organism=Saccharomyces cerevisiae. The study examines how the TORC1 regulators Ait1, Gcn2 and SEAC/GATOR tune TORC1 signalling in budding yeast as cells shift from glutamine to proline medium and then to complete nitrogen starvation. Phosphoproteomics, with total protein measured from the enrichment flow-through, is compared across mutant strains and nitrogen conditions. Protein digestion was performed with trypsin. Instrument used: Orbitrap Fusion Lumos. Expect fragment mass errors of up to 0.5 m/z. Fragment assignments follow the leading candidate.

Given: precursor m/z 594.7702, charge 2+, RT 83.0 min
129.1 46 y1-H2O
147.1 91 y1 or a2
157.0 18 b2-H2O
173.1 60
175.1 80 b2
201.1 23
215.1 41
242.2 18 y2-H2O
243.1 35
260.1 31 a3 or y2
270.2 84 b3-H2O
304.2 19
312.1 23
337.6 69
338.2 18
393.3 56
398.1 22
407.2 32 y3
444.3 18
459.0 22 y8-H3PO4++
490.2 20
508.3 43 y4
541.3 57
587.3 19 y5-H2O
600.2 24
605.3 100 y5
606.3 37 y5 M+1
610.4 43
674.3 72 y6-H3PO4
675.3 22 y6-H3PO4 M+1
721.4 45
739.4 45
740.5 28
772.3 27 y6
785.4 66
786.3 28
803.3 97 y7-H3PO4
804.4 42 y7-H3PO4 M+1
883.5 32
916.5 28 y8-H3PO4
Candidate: SSLES[+79.9663]PTM[+15.9949]LK (0.98)
Mods: phosphorylation on S5 and oxidation on M8
Formula: C46H82N11O21PS
Calculated monoisotopic mass: 1187.5145 Da
Cleavages seen: 5 of 9
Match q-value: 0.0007
Organism: Saccharomyces cerevisiae
Neutral mass: 1187.526 Da
Order not fixed by the main ion series: L3-E4, M8-K10